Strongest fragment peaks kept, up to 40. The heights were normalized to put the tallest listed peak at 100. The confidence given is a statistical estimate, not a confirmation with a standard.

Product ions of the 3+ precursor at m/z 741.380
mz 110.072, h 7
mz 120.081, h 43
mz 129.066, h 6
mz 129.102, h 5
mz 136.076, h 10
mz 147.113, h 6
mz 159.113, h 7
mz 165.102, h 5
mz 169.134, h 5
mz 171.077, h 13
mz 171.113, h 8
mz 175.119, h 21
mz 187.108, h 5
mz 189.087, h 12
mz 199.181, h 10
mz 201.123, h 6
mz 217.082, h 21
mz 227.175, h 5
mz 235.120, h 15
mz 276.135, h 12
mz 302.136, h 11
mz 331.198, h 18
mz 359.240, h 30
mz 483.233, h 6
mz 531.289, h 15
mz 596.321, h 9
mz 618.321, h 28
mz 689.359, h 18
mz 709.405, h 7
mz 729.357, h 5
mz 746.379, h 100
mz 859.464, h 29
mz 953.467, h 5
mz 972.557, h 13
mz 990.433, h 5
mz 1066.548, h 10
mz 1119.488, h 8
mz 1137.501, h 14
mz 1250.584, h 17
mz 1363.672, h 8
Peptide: TDFQYPHTFILLGASGDLAR (firm)
Elemental formula: C102H152N26O30; Matched intensity: 83%; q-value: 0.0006; Source protein: Glucose-6-phosphate 1-dehydrogenase (LOC118273666, A0A9R0DBD5); Protein positions: 5-24; Protein's organism: Spodoptera frugiperda; Precursor neutral mass: 2221.118 Da; Residues whose order the peaks leave open: T1-D2, F3-T8, G16-D17, L18-A19
Fragment ions: 746.379 = y8, 120.081 = immonium F, 359.240 = y3, 859.464 = y9, 618.321 = y6, 217.082 = b2, 175.119 = y1, 689.359 = y7, 1250.584 = b10, 531.289 = y5, 235.120 = int. PH, 1137.501 = b9, 972.557 = y10, 276.135 = int. FQ, 189.087 = a2, 136.076 = immonium Y, 199.181 = int. IL-28, 596.321 = int. PHTFI, 171.113 = int. LG, 1119.488 = b9-18, 1363.672 = b11, 110.072 = immonium H, 709.405 = int. PHTFIL, 129.066 = int. GA, 483.233 = int. PHTF, 227.175 = int. IL, 729.357 = y8-17, 990.433 = b8

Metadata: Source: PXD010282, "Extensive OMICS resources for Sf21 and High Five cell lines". Species in the dataset: Spodoptera frugiperda and Trichoplusia ni. Recorded for this sample: strain: Sf21; material: cells; extract: tryptic peptides, high pH reversed-phase prefractionated; method: MaxQuant Andromeda peak list, HCD FTMS. Digestion enzyme: trypsin. Peaks come from MaxQuant's processed lists, in which most multiply charged fragments are given as 1+.